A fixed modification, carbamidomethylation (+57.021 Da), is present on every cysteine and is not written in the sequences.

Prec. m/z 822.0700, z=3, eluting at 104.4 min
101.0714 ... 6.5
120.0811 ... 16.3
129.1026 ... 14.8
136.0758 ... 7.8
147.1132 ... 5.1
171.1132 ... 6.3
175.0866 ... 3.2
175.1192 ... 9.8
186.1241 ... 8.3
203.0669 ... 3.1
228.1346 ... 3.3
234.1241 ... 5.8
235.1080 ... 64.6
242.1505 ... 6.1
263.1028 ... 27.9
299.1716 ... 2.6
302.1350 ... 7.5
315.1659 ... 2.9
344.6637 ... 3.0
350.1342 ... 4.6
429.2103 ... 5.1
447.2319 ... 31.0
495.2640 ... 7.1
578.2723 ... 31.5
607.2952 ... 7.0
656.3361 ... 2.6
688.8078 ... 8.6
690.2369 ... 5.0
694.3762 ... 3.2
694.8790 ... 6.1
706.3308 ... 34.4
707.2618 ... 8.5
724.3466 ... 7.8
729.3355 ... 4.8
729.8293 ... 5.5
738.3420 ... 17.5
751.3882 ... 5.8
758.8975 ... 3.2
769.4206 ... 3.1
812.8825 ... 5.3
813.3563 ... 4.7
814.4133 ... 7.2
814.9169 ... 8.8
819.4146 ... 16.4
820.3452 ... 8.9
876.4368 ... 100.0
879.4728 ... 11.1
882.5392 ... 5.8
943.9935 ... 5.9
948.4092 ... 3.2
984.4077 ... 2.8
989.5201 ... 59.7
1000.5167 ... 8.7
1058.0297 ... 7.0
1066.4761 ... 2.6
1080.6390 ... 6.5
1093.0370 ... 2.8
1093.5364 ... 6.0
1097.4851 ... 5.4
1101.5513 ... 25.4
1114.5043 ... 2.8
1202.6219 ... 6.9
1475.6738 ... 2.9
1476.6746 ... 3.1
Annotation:
175.1192 → y1 +R
447.2319 → y4 +GTN
578.2723 → y5 +M
706.3308 → y6 +Q
819.4146 → y7 +L
876.4368 → y8 +G
989.5201 → y9 +I
495.2640 → y9^2+
1202.6219 → y11 +NV
694.3762 → y13^2+ +GK
758.8975 → y14^2+ +E
879.4728 → y16^2+ +LQ
1000.5167 → y18^2+ +NQ
1058.0297 → y19^2+ +D
1101.5513 → y20^2+ +S
263.1028 → b2 +N(+0.98)F
350.1342 → b3 +S
707.2618 → b6 +DNQ
820.3452 → b7 +L
948.4092 → b8 +Q
688.8078 → b12^2+
1475.6738 → b13 +V
738.3420 → b13^2+
344.6637 → y6-H2O^2+
814.4133 → y15-NH3^2+
1093.0370 → y20-NH3^2+
690.2369 → b6-NH3
729.3355 → b13-H2O^2+
729.8293 → b13-NH3^2+
235.1080 → a2
171.1132 → internal-IG
186.1241 → internal-GK
203.0669 → internal-SD
242.1505 → internal-QL
299.1716 → internal-GLQ
315.1659 → internal-EGK
429.2103 → internal-EGKN
101.0714 → Imm-Q
120.0811 → Imm-F
814.9169 → y15-NH3^2+ isotope
1093.5364 → y20-NH3^2+ isotope
1476.6746 → b13 isotope
Best hit: N(+0.98)FSDNQLQEGKNVIGLQMGTNR
Match probability: 0.99
PTMs: deamidation on N1; Formula: C102H166N32O37S; Calculated monoisotopic mass: 2463.1812 Da; Mass error: +2.8 ppm; Share of listed intensity explained: 83%; Species: Homo sapiens; Order not shown by the fragments: N1-F2, N5-Q6, G10-K11, G19-N21

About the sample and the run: Organism(s): Homo sapiens. Sample details: strain: K562; material: cytoplasmic fraction; extract: total protein; method: nanoLC-MS/MS Q Exactive Plus, data-dependent. The digesting enzyme was trypsin. Tandem mass spectra were obtained by HCD.